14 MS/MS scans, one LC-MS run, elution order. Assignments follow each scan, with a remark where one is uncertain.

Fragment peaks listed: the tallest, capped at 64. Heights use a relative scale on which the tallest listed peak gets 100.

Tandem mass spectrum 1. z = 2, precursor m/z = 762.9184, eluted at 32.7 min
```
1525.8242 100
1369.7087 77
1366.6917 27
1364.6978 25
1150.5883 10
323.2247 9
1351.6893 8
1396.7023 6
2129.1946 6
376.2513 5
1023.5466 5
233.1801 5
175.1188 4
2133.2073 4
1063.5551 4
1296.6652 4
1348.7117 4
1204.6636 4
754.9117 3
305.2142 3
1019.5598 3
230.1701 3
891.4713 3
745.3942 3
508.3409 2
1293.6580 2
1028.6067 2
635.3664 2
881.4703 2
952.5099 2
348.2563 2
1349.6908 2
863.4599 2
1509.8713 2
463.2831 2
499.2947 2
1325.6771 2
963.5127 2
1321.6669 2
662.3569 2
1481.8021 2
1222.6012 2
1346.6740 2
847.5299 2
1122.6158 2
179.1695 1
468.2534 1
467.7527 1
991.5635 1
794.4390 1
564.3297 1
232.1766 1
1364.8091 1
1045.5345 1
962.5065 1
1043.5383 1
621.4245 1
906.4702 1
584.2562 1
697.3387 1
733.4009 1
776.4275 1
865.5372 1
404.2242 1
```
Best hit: (+304.21)-ASTASASAAVSAAR [0.70]
Precursor neutral mass: 1523.822 Da
Annotation: 175.1188 -> y1; 305.2142 -> cleaved tag; 348.2563 -> a1; 376.2513 -> b1; 404.2242 -> y4; 463.2831 -> b2; 564.3297 -> b3; 635.3664 -> b4; 1045.5345 -> y12-17

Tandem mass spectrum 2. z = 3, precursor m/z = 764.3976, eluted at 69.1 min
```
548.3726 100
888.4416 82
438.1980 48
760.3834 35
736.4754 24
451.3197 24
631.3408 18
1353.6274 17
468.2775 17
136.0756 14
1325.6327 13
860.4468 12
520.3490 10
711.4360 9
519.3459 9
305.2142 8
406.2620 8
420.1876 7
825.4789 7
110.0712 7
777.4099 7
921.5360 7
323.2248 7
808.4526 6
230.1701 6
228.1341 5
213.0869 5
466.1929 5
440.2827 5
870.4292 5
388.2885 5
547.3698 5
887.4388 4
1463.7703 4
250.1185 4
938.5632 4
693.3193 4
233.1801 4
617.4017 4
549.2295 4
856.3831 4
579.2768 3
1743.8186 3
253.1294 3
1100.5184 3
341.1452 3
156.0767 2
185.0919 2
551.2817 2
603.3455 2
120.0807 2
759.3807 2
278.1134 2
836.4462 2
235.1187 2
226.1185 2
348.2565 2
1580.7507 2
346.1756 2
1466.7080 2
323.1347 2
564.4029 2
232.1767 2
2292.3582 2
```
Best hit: (+304.21)-YYEQPDN(-17.03)GVLNYPK(+304.21) [0.70]
Precursor neutral mass: 2290.171 Da
Annotation: 136.0756 -> Y immonium; 185.0919 -> int(PD-28); 213.0869 -> int(PD); 226.1185 -> int(QP); 228.1341 -> int(LN); 250.1185 -> int(NY-28); 278.1134 -> int(NY); 305.2142 -> cleaved tag; 341.1452 -> int(QPD); 440.2827 -> a1; 451.3197 -> y1; 466.1929 -> int(PDN(-17.03)GV); 468.2775 -> b1; 548.3726 -> y2; 579.2768 -> int(PDN(-17.03)GVL); 603.3455 -> a2; 631.3408 -> b2; 711.4360 -> y3; 760.3834 -> b3; 808.4526 -> y4-17; 825.4789 -> y4; 860.4468 -> a4; 870.4292 -> b4-18; 888.4416 -> b4; 921.5360 -> y5-17; 938.5632 -> y5; 1100.5184 -> b6; 1325.6327 -> a9; 1353.6274 -> b9; 1466.7080 -> b10; 1580.7507 -> b11; 1743.8186 -> b12

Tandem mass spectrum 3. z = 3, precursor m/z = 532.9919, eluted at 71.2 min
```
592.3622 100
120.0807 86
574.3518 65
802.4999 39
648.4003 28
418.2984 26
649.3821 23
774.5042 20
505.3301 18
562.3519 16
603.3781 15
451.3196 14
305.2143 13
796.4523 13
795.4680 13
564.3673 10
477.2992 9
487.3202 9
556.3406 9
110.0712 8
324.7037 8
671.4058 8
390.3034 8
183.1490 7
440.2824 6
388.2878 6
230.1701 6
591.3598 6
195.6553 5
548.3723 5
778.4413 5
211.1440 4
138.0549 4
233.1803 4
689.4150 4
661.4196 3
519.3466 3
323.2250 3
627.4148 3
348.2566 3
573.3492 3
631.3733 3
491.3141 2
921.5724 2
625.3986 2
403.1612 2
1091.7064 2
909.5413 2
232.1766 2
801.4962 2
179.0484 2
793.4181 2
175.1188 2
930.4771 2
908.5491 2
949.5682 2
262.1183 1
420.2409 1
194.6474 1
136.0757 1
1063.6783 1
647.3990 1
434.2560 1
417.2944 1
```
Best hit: (+304.21)-ISSPLFNT(-18.01)K(+304.21) [0.90]
Matched intensity: 73% | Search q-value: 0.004 | Protein: UDP-N-acetylglucosamine--peptide N-acetylglucosaminyltransferase 110 kDa subunit (Ogt, P56558) | Location: 992-1000 | Precursor neutral mass: 1595.954 Da
Annotation: 120.0807 -> F immonium; 183.1490 -> int(PL-28); 211.1440 -> int(PL); 262.1183 -> int(FN); 305.2143 -> cleaved tag; 324.7037 -> y3^2; 390.3034 -> a1; 418.2984 -> b1; 451.3196 -> y1; 487.3202 -> b2-18; 505.3301 -> b2; 564.3673 -> a3; 574.3518 -> b3-18; 592.3622 -> b3; 631.3733 -> y3-17; 648.4003 -> y3; 661.4196 -> a4; 671.4058 -> b4-18; 689.4150 -> b4; 774.5042 -> a5; 778.4413 -> y4-17; 795.4680 -> y4; 802.4999 -> b5; 908.5491 -> y5; 921.5724 -> a6; 949.5682 -> b6

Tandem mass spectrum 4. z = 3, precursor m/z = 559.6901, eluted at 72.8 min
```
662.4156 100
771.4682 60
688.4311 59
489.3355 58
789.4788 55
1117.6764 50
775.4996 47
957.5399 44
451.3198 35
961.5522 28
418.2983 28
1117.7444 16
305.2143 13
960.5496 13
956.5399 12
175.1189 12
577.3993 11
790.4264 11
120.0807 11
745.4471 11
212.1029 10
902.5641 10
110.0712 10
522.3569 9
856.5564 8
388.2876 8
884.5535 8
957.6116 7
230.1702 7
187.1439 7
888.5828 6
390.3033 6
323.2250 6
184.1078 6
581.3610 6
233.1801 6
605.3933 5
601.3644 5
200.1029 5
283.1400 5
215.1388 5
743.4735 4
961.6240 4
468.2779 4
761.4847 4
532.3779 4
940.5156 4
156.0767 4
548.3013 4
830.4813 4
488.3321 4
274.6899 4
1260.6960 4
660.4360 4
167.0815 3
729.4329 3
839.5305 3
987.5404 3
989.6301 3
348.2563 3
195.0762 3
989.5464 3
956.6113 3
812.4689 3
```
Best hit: (+304.21)-IAAQTLLGT(-18.01)AK(+304.21) [0.90]
Matched intensity: 60% | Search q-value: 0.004 | Protein: Pyrroline-5-carboxylate reductase 3 (Pycr3, Q5PQJ6) | Location: 208-218 | Precursor neutral mass: 1676.048 Da
Annotation: 187.1439 -> int(TL-28); 200.1029 -> int(AQ); 212.1029 -> int(GT(-18.01)A); 215.1388 -> int(TL); 305.2143 -> cleaved tag; 390.3033 -> a1; 418.2983 -> b1; 451.3198 -> y1; 489.3355 -> b2; 522.3569 -> y2; 532.3779 -> a3; 605.3933 -> y3; 660.4360 -> a4; 662.4156 -> y4; 688.4311 -> b4; 761.4847 -> a5; 771.4682 -> b5-18; 775.4996 -> y5; 789.4788 -> b5; 884.5535 -> b6-18; 888.5828 -> y6; 902.5641 -> b6; 989.6301 -> y7

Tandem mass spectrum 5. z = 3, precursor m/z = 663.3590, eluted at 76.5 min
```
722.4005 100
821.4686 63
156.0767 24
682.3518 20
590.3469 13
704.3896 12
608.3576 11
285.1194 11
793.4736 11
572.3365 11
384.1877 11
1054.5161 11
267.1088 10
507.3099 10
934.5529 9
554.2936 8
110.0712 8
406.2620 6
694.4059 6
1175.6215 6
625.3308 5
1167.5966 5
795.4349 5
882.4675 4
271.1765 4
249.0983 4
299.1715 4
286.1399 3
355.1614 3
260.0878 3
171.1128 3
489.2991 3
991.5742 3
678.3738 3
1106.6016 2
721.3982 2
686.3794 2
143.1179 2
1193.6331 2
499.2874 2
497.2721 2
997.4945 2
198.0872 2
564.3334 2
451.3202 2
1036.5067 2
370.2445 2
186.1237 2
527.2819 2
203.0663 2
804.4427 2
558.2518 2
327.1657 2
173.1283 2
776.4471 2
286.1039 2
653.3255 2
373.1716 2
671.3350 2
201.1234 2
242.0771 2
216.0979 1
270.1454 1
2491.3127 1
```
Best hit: (+304.21)-TTTNVLGDSLGAGIVEH [0.99]
Matched intensity: 88% | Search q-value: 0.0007 | Protein: Excitatory amino acid transporter 1 (Slc1a3, P24942) | Location: 480-496 | Precursor neutral mass: 1987.055 Da
Annotation: 110.0712 -> H immonium; 143.1179 -> int(LG-28); 156.0767 -> y1; 171.1128 -> int(LG); 173.1283 -> int(SL-28); 198.0872 -> int(TN-18); 201.1234 -> int(SL); 203.0663 -> int(DS); 216.0979 -> int(TN); 242.0771 -> int(GDS-18); 260.0878 -> int(GDS); 267.1088 -> y2-18; 285.1194 -> y2; 286.1399 -> int(LGD); 299.1715 -> int(LGAG); 373.1716 -> int(LGDS); 384.1877 -> y3; 406.2620 -> b1; 489.2991 -> b2-18; 497.2721 -> y4; 507.3099 -> b2; 554.2936 -> y5; 590.3469 -> b3-18; 608.3576 -> b3; 625.3308 -> y6; 682.3518 -> y7; 694.4059 -> a4; 704.3896 -> b4-18; 722.4005 -> b4; 793.4736 -> a5; 795.4349 -> y8; 804.4427 -> b5-17; 821.4686 -> b5; 882.4675 -> y9; 934.5529 -> b6; 991.5742 -> b7; 997.4945 -> y10; 1036.5067 -> y11-18; 1054.5161 -> y11; 1106.6016 -> b8; 1167.5966 -> y12; 1175.6215 -> b9-18; 1193.6331 -> b9

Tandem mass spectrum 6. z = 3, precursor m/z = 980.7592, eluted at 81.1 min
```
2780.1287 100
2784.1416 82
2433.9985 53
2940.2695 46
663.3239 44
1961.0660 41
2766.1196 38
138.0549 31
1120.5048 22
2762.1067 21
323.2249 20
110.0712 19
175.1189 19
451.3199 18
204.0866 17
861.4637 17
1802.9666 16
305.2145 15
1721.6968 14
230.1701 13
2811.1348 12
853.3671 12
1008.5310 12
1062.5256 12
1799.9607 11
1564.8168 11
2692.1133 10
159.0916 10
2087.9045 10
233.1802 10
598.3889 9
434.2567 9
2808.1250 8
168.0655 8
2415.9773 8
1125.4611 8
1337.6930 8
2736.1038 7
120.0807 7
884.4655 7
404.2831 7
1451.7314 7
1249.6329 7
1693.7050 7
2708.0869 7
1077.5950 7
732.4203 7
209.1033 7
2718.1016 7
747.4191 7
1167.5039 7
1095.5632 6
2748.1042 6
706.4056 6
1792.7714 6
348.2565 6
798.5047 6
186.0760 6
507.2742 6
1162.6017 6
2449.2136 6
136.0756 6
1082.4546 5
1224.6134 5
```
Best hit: no peptide assigned
Precursor neutral mass: 2939.256 Da

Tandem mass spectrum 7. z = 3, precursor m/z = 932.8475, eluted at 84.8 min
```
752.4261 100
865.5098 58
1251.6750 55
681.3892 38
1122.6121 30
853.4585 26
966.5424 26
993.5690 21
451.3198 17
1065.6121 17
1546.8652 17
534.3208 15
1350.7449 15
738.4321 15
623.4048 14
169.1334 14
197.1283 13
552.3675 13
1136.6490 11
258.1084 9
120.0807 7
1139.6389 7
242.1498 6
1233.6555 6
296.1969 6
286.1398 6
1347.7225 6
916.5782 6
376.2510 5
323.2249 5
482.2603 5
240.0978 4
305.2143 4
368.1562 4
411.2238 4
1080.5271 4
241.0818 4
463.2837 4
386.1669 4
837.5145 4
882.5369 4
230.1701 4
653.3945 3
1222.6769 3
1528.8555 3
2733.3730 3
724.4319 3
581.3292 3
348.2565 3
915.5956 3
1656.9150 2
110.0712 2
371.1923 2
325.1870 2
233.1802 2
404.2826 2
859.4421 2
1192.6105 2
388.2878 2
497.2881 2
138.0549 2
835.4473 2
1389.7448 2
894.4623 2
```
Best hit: (+304.21)-ASAFALQEQPVVN(+0.98)AVIDDATK(+304.21) [0.99]
Matched intensity: 90% | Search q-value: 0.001 | Protein: Dihydrolipoyllysine-residue succinyltransferase component of 2-oxoglutarate dehydrogenase complex, mitochondrial (Dlst, Q01205) | Location: 288-308 | Precursor neutral mass: 2795.521 Da
Annotation: 120.0807 -> F immonium; 169.1334 -> int(PV-28); 197.1283 -> int(PV); 240.0978 -> int(QE-18); 242.1498 -> int(LQ); 258.1084 -> int(QE); 286.1398 -> int(VN(+0.98)A); 296.1969 -> int(PVV); 305.2143 -> cleaved tag; 325.1870 -> int(QPV); 348.2565 -> a1; 368.1562 -> int(QEQ-18); 371.1923 -> int(LQE); 376.2510 -> b1; 386.1669 -> int(QEQ); 411.2238 -> int(PVVN(+0.98)); 451.3198 -> y1; 463.2837 -> b2; 482.2603 -> int(PVVN(+0.98)A); 534.3208 -> b3; 552.3675 -> y2; 581.3292 -> int(PVVN(+0.98)AV); 623.4048 -> y3; 653.3945 -> a4; 681.3892 -> b4; 724.4319 -> a5; 738.4321 -> y4; 752.4261 -> b5; 835.4473 -> y5-18; 837.5145 -> a6; 853.4585 -> y5; 865.5098 -> b6; 966.5424 -> y6; 993.5690 -> b7; 1065.6121 -> y7; 1122.6121 -> b8; 1136.6490 -> y8; 1251.6750 -> y9; 1347.7225 -> b10; 1350.7449 -> y10; 1546.8652 -> y12; 1656.9150 -> y13-18

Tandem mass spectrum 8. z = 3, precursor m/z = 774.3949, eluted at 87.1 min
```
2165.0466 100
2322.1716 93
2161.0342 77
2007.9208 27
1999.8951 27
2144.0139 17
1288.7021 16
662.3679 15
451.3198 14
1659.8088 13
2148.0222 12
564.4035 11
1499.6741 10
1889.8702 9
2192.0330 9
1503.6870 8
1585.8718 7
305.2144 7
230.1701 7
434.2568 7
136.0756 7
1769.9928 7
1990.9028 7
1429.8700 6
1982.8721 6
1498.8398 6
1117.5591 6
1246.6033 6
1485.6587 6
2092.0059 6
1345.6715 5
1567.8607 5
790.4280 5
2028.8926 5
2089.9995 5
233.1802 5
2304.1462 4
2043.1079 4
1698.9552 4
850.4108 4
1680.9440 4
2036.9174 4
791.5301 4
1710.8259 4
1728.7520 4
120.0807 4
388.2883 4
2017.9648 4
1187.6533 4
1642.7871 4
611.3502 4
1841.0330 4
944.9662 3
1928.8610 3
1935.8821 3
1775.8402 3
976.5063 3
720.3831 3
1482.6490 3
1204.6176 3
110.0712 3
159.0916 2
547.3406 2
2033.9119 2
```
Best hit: no confident match
Precursor neutral mass: 2320.163 Da

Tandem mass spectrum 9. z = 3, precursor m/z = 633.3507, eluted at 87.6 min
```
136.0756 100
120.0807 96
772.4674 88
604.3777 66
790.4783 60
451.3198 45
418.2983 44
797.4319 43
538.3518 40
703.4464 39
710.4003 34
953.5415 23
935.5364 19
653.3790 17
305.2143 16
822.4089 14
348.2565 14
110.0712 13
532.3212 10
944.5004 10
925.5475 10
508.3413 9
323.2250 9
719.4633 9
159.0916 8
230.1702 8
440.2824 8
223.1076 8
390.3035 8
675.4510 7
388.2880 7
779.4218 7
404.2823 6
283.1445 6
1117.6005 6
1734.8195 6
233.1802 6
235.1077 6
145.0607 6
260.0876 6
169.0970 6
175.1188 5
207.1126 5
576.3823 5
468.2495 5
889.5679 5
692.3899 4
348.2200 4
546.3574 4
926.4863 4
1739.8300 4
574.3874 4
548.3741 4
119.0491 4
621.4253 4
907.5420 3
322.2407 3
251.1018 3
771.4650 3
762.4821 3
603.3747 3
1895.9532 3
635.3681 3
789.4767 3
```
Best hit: (+304.21)-LWVSYFSGDSK(+304.21) isolated at M+1 [0.99]
Matched intensity: 81% | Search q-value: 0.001 | Protein: Alanine--tRNA ligase, mitochondrial (Aars2, D3ZX08) | Location: 162-172 | Precursor neutral mass: 1897.030 Da (M+1 peak)
Annotation: 120.0807 -> F immonium; 136.0756 -> Y immonium; 145.0607 -> int(SG); 159.0916 -> W immonium; 207.1126 -> int(FS-28); 223.1076 -> int(SY-28); 235.1077 -> int(FS); 251.1018 -> int(SY); 260.0876 -> int(SGD); 305.2143 -> cleaved tag; 390.3035 -> a1; 418.2983 -> b1; 451.3198 -> y1; 538.3518 -> y2; 576.3823 -> a2; 604.3777 -> b2; 635.3681 -> y3-18; 653.3790 -> y3; 675.4510 -> a3; 692.3899 -> y4-18; 703.4464 -> b3; 710.4003 -> y4; 762.4821 -> a4; 772.4674 -> b4-18; 779.4218 -> y5-18; 790.4783 -> b4; 797.4319 -> y5; 925.5475 -> a5; 926.4863 -> y6-18; 935.5364 -> b5-18; 944.5004 -> y6; 953.5415 -> b5

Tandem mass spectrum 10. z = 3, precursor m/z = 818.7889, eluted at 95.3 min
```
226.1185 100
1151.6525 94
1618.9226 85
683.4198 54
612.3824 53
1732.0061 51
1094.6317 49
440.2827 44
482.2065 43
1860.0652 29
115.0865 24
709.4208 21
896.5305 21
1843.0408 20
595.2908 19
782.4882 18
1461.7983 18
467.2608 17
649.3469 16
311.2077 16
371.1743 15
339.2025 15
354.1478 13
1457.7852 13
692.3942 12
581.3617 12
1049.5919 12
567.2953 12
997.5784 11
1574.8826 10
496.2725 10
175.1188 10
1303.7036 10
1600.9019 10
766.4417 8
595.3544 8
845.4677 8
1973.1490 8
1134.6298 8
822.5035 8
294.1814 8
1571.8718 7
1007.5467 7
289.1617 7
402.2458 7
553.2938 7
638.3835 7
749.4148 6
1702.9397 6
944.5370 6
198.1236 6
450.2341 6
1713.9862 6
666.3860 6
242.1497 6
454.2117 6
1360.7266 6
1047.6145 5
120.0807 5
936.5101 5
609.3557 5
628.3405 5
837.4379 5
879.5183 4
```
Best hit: (+304.21)-C(+57.02)LPQIQ(-17.03)LYGPTNVAPIINR [0.40]; or (+304.21)-C(+57.02)LPQ(-17.03)IQLYGPTNVAPIINR [0.30]
Precursor neutral mass: 2453.345 Da
Annotation (top candidate): 175.1188 -> y1; 289.1617 -> y2; 339.2025 -> int(LPQ); 402.2458 -> y3; 450.2341 -> int(PQIQ(-17.03)); 595.3544 -> y5-17; 612.3824 -> y5; 649.3469 -> y12-17^2; 683.4198 -> y6; 782.4882 -> y7; 896.5305 -> y8; 997.5784 -> y9; 1094.6317 -> y10; 1134.6298 -> y11-17; 1151.6525 -> y11; 1303.7036 -> b8; 1360.7266 -> b9; 1457.7852 -> b10

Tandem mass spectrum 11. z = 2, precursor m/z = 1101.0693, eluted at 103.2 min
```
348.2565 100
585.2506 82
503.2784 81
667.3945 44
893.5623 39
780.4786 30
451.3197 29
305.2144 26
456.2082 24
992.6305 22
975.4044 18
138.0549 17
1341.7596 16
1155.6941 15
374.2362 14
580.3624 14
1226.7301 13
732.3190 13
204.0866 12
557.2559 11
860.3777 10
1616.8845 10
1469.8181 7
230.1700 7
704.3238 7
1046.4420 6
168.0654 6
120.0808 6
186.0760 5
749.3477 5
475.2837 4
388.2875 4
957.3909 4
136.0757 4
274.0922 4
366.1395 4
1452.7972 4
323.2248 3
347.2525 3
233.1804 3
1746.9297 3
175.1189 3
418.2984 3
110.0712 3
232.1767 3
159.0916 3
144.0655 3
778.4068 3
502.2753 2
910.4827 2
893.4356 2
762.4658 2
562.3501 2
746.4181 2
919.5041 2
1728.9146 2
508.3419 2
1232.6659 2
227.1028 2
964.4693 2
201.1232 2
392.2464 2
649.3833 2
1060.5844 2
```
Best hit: (+304.21)-C(+47.98)EFQDAYVLLSEK(+304.21) [0.90]
Matched intensity: 59% | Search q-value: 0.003 | Precursor neutral mass: 2200.124 Da
Annotation: 120.0808 -> F immonium; 136.0757 -> Y immonium; 201.1232 -> int(LS); 305.2144 -> cleaved tag; 451.3197 -> y1; 456.2082 -> b1; 557.2559 -> a2; 562.3501 -> y2-18; 580.3624 -> y2; 585.2506 -> b2; 649.3833 -> y3-18; 667.3945 -> y3; 704.3238 -> a3; 732.3190 -> b3; 762.4658 -> y4-18; 780.4786 -> y4; 860.3777 -> b4; 893.5623 -> y5; 957.3909 -> b5-18; 975.4044 -> b5; 992.6305 -> y6; 1046.4420 -> b6; 1155.6941 -> y7; 1226.7301 -> y8; 1341.7596 -> y9; 1452.7972 -> y10-17; 1469.8181 -> y10; 1616.8845 -> y11; 1728.9146 -> y12-17

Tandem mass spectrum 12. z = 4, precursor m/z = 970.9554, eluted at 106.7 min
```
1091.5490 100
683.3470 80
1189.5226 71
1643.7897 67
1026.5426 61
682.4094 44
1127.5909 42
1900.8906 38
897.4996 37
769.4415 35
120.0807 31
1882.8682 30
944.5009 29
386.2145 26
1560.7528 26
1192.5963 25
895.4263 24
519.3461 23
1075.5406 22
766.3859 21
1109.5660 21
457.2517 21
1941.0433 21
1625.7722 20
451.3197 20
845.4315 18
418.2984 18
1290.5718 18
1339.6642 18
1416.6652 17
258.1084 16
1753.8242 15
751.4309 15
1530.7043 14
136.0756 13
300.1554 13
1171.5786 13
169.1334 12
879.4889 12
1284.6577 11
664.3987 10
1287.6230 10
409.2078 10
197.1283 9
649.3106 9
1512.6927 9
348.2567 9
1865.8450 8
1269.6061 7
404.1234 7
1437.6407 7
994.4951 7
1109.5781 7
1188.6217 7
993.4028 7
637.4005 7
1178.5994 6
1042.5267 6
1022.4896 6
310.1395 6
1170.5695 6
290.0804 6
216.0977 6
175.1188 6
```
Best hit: (+304.21)-LTYSQETC(+57.02)ENLQEMLGELFTPVET(+79.97)PEAPNR [0.99]
Matched intensity: 80% | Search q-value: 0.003 | Protein: Syntaxin-binding protein 5 (Stxbp5, Q9WU70) | Location: 1017-1046 | Precursor neutral mass: 3879.792 Da
Annotation: 120.0807 -> F immonium; 136.0756 -> Y immonium; 169.1334 -> int(PV-28); 175.1188 -> y1; 197.1283 -> int(PV); 216.0977 -> int(SQ); 258.1084 -> int(QE); 290.0804 -> int(C(+57.02)E); 300.1554 -> int(LGE); 386.2145 -> y3; 404.1234 -> int(C(+57.02)EN); 418.2984 -> b1; 457.2517 -> y4; 519.3461 -> b2; 664.3987 -> b3-18; 682.4094 -> b3; 683.3470 -> y6; 751.4309 -> b4-18; 766.3859 -> y7-98; 769.4415 -> b4; 879.4889 -> b5-18; 895.4263 -> y8-98; 897.4996 -> b5; 993.4028 -> y8; 994.4951 -> y9-98; 1026.5426 -> b6; 1091.5490 -> y10-98; 1109.5781 -> b7-18; 1127.5909 -> b7; 1189.5226 -> y10; 1192.5963 -> y11-98; 1269.6061 -> b8-18; 1287.6230 -> b8; 1290.5718 -> y11; 1339.6642 -> y12-98; 1416.6652 -> b9; 1437.6407 -> y12; 1512.6927 -> b10-18; 1530.7043 -> b10; 1625.7722 -> b11-18; 1643.7897 -> b11; 1753.8242 -> b12-18; 1882.8682 -> b13-18; 1900.8906 -> b13

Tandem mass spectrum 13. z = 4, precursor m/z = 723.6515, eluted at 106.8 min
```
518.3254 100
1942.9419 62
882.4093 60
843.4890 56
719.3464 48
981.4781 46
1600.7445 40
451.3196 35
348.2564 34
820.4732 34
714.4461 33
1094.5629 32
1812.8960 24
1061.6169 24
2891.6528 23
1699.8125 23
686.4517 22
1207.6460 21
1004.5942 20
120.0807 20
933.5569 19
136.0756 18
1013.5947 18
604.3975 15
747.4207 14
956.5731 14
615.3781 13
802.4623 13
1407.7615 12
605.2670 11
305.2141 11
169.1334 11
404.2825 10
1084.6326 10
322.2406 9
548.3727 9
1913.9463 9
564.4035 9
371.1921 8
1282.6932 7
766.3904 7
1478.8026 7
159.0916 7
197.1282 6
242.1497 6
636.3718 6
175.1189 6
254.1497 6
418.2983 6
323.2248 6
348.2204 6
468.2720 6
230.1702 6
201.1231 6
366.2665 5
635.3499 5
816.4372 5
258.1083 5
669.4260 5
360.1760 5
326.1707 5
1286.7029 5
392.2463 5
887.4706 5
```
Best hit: (+304.21)-VNPVEIGAESLASLLIVYPW(+31.99)TQR [0.85]
Matched intensity: 54% | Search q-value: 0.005 | Precursor neutral mass: 2890.577 Da
Annotation: 136.0756 -> Y immonium; 159.0916 -> W immonium; 169.1334 -> int(PV-28); 175.1189 -> y1; 197.1282 -> int(PV); 201.1231 -> int(SL); 242.1497 -> int(IGA); 258.1083 -> int(GAE); 305.2141 -> cleaved tag; 326.1707 -> int(PVE); 360.1760 -> y5^2; 371.1921 -> int(EIGA); 404.2825 -> b1; 518.3254 -> b2; 605.2670 -> y4-17; 615.3781 -> b3; 686.4517 -> a4; 714.4461 -> b4; 719.3464 -> y5; 843.4890 -> b5; 882.4093 -> y6; 956.5731 -> b6; 981.4781 -> y7; 1013.5947 -> b7; 1084.6326 -> b8; 1094.5629 -> y8; 1207.6460 -> y9; 1282.6932 -> b10-18; 1407.7615 -> y11; 1478.8026 -> y12

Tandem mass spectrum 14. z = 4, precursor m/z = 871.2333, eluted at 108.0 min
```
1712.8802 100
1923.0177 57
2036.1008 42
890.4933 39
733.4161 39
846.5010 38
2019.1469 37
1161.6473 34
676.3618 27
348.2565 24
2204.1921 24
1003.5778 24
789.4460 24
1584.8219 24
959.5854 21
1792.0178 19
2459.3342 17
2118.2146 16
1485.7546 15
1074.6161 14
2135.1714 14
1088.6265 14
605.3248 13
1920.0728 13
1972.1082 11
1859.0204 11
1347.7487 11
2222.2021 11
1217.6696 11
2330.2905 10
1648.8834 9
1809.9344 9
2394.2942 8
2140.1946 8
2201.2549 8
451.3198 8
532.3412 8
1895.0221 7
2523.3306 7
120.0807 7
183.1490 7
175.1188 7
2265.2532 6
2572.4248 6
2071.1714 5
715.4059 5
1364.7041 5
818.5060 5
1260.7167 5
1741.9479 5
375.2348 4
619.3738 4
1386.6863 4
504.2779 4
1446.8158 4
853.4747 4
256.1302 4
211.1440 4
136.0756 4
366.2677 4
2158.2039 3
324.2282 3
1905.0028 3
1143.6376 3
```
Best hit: no peptide assigned
Precursor neutral mass: 3480.904 Da

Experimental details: Origin (species): Rattus norvegicus. The sample: material: hippocampus; time: aged (70 weeks old at start); tmt mix: ethanol gavage and water gavage rats; fraction: 21. Protease for the digest: trypsin. Measured on Q Exactive HF.